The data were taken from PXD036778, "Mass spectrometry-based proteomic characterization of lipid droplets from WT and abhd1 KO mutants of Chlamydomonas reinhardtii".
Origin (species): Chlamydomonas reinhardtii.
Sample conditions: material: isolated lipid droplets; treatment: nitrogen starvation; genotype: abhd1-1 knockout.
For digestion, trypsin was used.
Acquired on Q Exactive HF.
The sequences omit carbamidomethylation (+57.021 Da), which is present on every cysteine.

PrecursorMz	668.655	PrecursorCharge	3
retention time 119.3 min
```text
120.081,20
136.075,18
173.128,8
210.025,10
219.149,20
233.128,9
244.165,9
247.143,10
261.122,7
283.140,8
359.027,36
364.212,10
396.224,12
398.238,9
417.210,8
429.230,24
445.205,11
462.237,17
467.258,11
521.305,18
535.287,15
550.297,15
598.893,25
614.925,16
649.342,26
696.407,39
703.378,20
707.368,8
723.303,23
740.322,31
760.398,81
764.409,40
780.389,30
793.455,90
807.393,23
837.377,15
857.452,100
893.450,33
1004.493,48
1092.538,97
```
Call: EGLYYNPYFPGGAIAM[Oxidation]PK [90%]
Protein: Cytochrome c1 (cyc1, Q9FQ96) | Organism: Chlamydomonas reinhardtii | Order taken from the database: E1-N6, Y8-F9, G12-I14, A15-M16, P17-K18
Peak labels:
```text
120.081,20 [imm F]
136.075,18 [imm Y]
173.128,8 [unknown]
210.025,10 [unknown]
219.149,20 [unknown]
233.128,9 [unknown]
244.165,9 [y2]
247.143,10 [unknown]
261.122,7 [unknown]
283.140,8 [int(PGGA)]
359.027,36 [unknown]
364.212,10 [unknown]
396.224,12 [int(PGGAI)]
398.238,9 [y4-CH4SO]
417.210,8 [unknown]
429.230,24 [y9++]
445.205,11 [b4-H2O]
462.237,17 [y4]
467.258,11 [int(PGGAIA)]
521.305,18 [unknown]
535.287,15 [unknown]
550.297,15 [unknown]
598.893,25 [unknown]
614.925,16 [unknown]
649.342,26 [unknown]
696.407,39 [unknown]
703.378,20 [y7]
707.368,8 [unknown]
723.303,23 [b6-NH3]
740.322,31 [b6]
760.398,81 [y8]
764.409,40 [unknown]
780.389,30 [unknown]
793.455,90 [y9-CH4SO]
807.393,23 [unknown]
837.377,15 [b7]
857.452,100 [y9]
893.450,33 [unknown]
1004.493,48 [unknown]
1092.538,97 [unknown]
```